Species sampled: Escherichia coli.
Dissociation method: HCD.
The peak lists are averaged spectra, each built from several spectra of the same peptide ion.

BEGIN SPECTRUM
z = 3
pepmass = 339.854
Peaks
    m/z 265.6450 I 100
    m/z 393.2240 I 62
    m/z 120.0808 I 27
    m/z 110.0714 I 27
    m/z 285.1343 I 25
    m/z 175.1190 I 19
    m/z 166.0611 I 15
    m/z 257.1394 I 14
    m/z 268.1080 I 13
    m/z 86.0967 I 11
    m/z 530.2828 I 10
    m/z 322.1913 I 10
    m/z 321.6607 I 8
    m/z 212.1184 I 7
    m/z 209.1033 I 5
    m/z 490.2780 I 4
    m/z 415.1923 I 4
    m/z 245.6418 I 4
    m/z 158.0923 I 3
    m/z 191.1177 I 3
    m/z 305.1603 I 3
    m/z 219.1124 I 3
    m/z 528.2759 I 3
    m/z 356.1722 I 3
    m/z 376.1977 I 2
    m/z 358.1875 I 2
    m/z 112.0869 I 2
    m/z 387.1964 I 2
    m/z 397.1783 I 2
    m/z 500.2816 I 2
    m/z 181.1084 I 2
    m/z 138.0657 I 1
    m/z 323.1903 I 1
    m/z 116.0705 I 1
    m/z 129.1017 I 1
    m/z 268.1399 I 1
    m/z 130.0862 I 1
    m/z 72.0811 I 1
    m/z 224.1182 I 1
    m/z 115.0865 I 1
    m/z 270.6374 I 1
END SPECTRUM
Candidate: ERELPAFR 99%
Modified residues: none; Chemical formula: C45H72N14O13; Share of listed intensity explained: 40%; Residues whose order the peaks leave open: E1-E3
Peak annotations: 86.0967 Imm-L/I, 112.0869 Imm-R-17, 120.0808 Imm-F, 158.0923 y1-17, 175.1190 y1, 245.6418 y4^2, 268.1399 b2-18, 305.1603 y2-17, 322.1913 y2, 323.1903 y2 M+1, 358.1875 y6-17^2, 376.1977 y3-17, 387.1964 a3, 393.2240 y3, 397.1783 b3-18, 415.1923 b3, 490.2780 y4, 500.2816 a4, 528.2759 b4